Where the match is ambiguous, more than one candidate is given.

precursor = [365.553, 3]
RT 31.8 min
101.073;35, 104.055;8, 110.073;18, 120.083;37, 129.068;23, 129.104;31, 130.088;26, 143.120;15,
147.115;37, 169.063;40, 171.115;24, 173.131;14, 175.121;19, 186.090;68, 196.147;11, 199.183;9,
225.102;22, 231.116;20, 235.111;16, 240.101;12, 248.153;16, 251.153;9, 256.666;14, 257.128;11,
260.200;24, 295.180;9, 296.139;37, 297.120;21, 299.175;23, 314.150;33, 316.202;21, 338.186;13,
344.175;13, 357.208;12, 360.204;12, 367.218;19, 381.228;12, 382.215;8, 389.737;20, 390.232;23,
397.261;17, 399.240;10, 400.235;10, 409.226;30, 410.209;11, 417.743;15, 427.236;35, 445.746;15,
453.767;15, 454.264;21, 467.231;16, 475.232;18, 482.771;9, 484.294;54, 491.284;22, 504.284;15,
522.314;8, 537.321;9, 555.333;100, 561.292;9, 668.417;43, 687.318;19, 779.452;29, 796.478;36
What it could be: {"IGQQIASHIK": "very high"}
Cleavages seen: 9 of 9
Protein's organism: Leuconostoc gelidum
Stretches of unproven order: none
Marked peaks: immonium Q (101.073); immonium H (110.073); y1-H2O (129.104); y1-NH3 (130.088); a2 (143.120); y1 (147.115); b2 (171.115); internal-GQ (186.090); internal-SH (225.102); internal-HI (251.153); internal-QQ (257.128); y2 (260.200); internal-ASH (296.139); b3 (299.175); internal-GQQ (314.150); internal-SHI (338.186); y7-H2O 2+ (389.737); y7-NH3 2+ (390.232); y3 (397.261); a4 (399.240); b4-H2O (409.226); b4-NH3 (410.209); b4 (427.236); y8-H2O 2+ (453.767); y8-NH3 2+ (454.264); y9-NH3 2+ (482.771); y4 (484.294); y9 2+ (491.284); b5-H2O (522.314); y5-H2O (537.321); y5 (555.333); y6 (668.417); y7-NH3 (779.452); y7 (796.478)

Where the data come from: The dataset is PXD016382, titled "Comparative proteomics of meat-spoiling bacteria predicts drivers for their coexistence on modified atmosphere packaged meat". Sample details: material: bacterial cells; medium: meat simulation medium; time: exponential growth phase. Digestion was done with trypsin. Tandem mass spectra were obtained on Q Exactive HF-X by means of HCD fragmentation.